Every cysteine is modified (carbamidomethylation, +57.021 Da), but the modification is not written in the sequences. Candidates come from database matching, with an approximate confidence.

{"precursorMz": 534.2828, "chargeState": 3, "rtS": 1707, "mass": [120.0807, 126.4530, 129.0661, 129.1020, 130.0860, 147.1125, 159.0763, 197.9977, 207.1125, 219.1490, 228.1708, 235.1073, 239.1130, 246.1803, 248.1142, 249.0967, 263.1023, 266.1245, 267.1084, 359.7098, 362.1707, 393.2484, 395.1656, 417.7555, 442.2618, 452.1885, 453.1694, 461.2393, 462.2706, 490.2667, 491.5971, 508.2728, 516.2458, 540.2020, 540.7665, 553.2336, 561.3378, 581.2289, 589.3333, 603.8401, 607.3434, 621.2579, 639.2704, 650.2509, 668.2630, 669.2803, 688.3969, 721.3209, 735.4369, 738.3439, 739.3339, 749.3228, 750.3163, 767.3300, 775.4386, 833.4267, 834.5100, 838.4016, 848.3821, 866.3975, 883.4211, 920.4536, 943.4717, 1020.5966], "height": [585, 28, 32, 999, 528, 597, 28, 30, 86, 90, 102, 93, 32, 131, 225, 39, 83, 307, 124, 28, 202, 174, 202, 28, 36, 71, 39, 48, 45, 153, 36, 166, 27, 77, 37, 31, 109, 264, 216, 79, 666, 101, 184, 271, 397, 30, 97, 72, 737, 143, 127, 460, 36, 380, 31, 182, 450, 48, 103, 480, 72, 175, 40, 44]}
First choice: GAHEGESVVKVDFVK
Posterior probability: 99%
Could also be: nothing close
Formula: C71H113N19O23; Bonds covered: 13 of 14; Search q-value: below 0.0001; Protein: WD40 repeat-like protein (SMACR_05993, A0A8S8ZQU4); Protein's organism: Sordaria macrospora; Neutral mass: 1599.827 Da
Matched peaks:
120.0807 Imm-F
129.0661 b2+
129.1020 y1-H2O+
130.0860 y1-NH3+
147.1125 y1+
228.1708 y2-H2O+
235.1073 int DF-CO
239.1130 int HE-CO
246.1803 y2+
248.1142 b3-H2O+
249.0967 int HE-H2O
263.1023 int DF
266.1245 b3+
267.1084 int HE
359.7098 y6-NH3++
362.1707 int VDF
393.2484 y3+
395.1656 b4+
417.7555 y7++
442.2618 int VKVD
452.1885 b5+
453.1694 int HEGE
461.2393 int VDFV
490.2667 y4-H2O+
491.5971 y13+++
508.2728 y4+
553.2336 a6+
581.2289 b6+
589.3333 y5-H2O+
603.8401 y11++
607.3434 y5+
650.2509 b7-H2O+
668.2630 b7+
735.4369 y6+
739.3339 a8+
749.3228 b8-H2O+
767.3300 b8+
834.5100 y7+
838.4016 a9+
848.3821 b9-H2O+
866.3975 b9+
1020.5966 y9+

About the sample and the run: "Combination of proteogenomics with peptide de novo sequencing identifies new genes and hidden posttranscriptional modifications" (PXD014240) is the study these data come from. Biological source: Sordaria macrospora. Experimental condition: strain: R19027 (wild type); genotype: wild type; genome: PRJNA391581; material: mycelium; time: 7 days; medium: BMM liquid medium; method: trypsin digestion, pH 8. Protease: trypsin.